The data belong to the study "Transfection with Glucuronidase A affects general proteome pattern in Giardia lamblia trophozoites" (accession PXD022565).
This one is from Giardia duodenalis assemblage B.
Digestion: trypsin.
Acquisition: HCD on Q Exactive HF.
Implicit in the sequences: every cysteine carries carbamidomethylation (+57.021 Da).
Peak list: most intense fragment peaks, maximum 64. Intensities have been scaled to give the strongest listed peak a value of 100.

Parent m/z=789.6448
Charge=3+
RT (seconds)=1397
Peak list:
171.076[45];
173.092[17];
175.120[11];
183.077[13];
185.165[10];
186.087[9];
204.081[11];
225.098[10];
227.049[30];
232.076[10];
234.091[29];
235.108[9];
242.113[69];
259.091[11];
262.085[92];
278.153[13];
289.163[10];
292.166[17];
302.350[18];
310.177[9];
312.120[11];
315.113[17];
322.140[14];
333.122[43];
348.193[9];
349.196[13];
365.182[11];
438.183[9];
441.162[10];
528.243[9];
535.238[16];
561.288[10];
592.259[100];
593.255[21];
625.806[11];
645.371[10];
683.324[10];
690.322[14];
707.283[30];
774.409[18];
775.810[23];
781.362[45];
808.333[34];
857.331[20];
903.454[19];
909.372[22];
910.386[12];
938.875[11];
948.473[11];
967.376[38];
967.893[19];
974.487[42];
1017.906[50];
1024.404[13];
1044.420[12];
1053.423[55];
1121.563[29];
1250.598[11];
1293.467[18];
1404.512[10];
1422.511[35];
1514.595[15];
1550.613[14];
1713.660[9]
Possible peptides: {"TCATGYYKEN(-17.03)GDDTTDGPCMK": "70%", "something else": "30%"}
Precursor neutral mass: 2365.913 Da
Assigned peaks: 173.092: int(AT); 204.081: int(CA-CO); 232.076: int(CA); 234.091: a2; 262.085: b2; 278.153: y2; 292.166: int(YK); 315.113: b3-H2O; 322.140: int(TGY); 333.122: b3; 438.183: y3; 535.238: y4; 592.259: y5; 707.283: y6; 775.810: y14++; 808.333: y7; 857.331: y15++; 909.372: y8; 938.875: y16++; 967.376: y17++; 1017.906: y18++; 1024.404: y9; 1044.420: y19-H2O++; 1053.423: y19++; 1293.467: y12; 1404.512: y13-H2O; 1422.511: y13; 1550.613: y14; 1713.660: y15